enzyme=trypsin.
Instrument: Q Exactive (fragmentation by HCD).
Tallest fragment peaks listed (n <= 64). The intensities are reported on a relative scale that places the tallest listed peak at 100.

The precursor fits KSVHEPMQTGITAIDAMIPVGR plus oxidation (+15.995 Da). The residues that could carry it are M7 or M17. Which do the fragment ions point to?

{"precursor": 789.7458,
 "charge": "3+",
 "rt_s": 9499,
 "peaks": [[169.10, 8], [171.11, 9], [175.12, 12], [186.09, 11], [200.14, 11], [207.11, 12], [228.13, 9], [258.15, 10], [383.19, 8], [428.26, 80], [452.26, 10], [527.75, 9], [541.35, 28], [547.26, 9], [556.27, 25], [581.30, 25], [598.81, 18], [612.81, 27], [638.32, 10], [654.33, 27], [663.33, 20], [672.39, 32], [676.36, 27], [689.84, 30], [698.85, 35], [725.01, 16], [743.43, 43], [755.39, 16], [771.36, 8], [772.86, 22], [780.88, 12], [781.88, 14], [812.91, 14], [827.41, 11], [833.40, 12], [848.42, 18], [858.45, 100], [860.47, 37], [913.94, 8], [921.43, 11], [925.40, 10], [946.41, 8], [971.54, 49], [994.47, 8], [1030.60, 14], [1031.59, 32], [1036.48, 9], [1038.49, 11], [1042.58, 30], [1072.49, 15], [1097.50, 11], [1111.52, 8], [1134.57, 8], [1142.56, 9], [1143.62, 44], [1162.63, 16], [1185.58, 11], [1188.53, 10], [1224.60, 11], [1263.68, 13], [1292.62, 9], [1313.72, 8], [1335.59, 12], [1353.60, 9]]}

Localized to M7: KSVHEPM(+15.99)QTGITAIDAMIPVGR. Judged by y8 at 858.45, y9 at 971.54 and y11 at 1143.62, the fit is to M7 and not to M17.

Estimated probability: 99%
Labelled peaks: y1 (175.12); y4 (428.26); y5 (541.35); y6 (672.39); y7 (743.43); y8 (858.45); y9 (971.54); y10 (1042.58); y11 (1143.62); y13 (1313.72); b4 (452.26); b5 (581.30); b9^2 (527.75); b10 (1111.52); b10^2 (556.27); b11 (1224.60); b11^2 (612.81); b12^2 (663.33); b13^2 (698.85); b14^2 (755.39); b15^2 (812.91); b16^2 (848.42); b17^2 (913.94); b9-H2O (1036.48); b10-H2O^2 (547.26); b12-H2O^2 (654.33); b13-H2O^2 (689.84); internal-GI (171.11)